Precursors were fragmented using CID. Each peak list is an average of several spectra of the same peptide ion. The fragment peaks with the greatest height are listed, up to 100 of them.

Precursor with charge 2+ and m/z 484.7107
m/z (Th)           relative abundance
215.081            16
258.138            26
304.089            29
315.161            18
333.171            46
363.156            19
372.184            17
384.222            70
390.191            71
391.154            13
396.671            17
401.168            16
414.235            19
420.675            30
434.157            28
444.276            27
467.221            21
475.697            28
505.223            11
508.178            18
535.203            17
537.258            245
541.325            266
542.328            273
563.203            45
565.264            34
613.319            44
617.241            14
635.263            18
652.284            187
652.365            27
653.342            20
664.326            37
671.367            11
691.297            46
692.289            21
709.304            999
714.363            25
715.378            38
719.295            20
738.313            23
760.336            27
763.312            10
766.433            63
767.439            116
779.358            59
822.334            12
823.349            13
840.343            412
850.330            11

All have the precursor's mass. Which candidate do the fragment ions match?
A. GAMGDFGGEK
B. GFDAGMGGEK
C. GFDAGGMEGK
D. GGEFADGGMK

Answer: A, GAMGDFGGEK.

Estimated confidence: confident
Assignments:
* 333.171 = y3
* 390.191 = y4
* 537.258 = y5
* 652.284 = y6
* 709.304 = y7
* 840.343 = y8
* 420.675 = y8^2
* 258.138 = y2-H2O
* 315.161 = y3-H2O
* 372.184 = y4-H2O
* 635.263 = y6-NH3
* 691.297 = y7-H2O
* 822.334 = y8-H2O
* 475.697 = precursor-H2O^2
* 304.089 = internal MGD
* 391.154 = internal FGGE
* 692.289 = y7-H2O isotope